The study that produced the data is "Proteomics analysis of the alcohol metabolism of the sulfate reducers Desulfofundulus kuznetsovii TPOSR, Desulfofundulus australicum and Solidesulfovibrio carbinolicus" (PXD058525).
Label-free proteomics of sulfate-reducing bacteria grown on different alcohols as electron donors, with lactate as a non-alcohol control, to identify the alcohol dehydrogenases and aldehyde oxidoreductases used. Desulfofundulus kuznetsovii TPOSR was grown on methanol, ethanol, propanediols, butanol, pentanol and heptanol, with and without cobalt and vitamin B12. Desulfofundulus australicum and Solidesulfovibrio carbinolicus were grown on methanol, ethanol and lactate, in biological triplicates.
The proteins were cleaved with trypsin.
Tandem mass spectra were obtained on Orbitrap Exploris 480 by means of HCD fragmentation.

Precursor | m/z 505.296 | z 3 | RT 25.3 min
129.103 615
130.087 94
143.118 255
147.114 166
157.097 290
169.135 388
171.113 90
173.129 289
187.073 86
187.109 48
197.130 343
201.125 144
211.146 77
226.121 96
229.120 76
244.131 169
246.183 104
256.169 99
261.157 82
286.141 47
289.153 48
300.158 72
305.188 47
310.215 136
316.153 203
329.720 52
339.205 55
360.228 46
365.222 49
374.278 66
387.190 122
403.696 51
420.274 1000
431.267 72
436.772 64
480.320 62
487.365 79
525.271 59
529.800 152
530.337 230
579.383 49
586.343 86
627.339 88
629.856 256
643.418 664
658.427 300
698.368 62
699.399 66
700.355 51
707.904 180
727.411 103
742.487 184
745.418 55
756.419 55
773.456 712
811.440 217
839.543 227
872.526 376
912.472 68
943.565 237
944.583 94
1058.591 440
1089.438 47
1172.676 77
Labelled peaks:
  147.114 y1 +K
  246.183 y2 +V
  374.278 y3 +K
  487.365 y4 +L
  658.427 y6 +GN
  329.720 y6 2+
  773.456 y7 +D
  872.526 y8 +V
  436.772 y8 2+
  943.565 y9 +A
  1058.591 y10 +D
  529.800 y10 2+
  586.343 y11 2+ +L
  629.856 y12 2+ +S
  707.904 y14 2+ +GV
  157.097 b2 +VG
  256.169 b3 +V
  130.087 y1-NH3
  756.419 y7-NH3
  699.399 y14-NH3 2+
  129.103 a2
  173.129 SL-CO internal
  187.073 DA internal
  187.109 VS internal
  201.125 SL internal
  226.121 GVS-H2O internal
  229.120 LD internal
  244.131 GVS internal
  286.141 DAV internal
  300.158 LDA internal
  316.153 SLD internal
  387.190 SLDA internal
Sequence: VGVSLDAVDGNLKVK (0.99)
PTMs: none | Share of listed intensity explained: 53% | Cleavages seen: 13 of 14 | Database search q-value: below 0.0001 | Stretches of unproven order: G10-N11
Probable co-eluting peptide: GLPVIVAVNK, charge 2, m/z 505.33; its peaks: b2 171.113, y2 261.157, y3 360.228, y4 431.267, b5 480.320, y5 530.337, y6 643.418, y7 742.487, y8 839.543